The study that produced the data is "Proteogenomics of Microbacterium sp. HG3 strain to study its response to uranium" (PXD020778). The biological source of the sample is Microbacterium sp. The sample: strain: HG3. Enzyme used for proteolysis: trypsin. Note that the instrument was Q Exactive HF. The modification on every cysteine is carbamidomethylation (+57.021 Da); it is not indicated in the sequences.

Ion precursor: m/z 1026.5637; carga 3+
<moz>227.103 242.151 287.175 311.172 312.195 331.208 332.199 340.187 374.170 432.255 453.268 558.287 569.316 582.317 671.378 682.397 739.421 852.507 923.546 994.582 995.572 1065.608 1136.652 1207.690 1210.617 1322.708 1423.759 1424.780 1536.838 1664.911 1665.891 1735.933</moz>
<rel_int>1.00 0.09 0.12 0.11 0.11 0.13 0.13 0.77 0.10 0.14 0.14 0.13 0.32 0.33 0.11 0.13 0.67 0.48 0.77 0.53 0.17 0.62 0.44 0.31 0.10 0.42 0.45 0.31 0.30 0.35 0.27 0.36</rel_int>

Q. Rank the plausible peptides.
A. ALFPEILESTQIAGALTDAAAAALGLHTGVR [99%]

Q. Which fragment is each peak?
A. 331.208 y3; 432.255 y4; 569.316 y5; 682.397 y6; 739.421 y7; 852.507 y8; 923.546 y9; 994.582 y10; 1065.608 y11; 1136.652 y12; 1207.690 y13; 1322.708 y14; 1423.759 y15; 1536.838 y16; 1664.911 y18; 1735.933 y19; 332.199 b3; 558.287 b5; 671.378 b6; 453.268 y9-H2O^2; 227.103 internal PE; 242.151 internal QI; 340.187 internal PEI; 374.170 internal FPE; 582.317 internal PEILE

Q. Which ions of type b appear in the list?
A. b3, b5 and b6.

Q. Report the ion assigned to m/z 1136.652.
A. m/z 1136.652 is y12: the last 12 residues (AAAALGLHTGVR), charge 1+.

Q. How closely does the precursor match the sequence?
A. Theoretical m/z = 1026.5592, thus error = +4.4 ppm.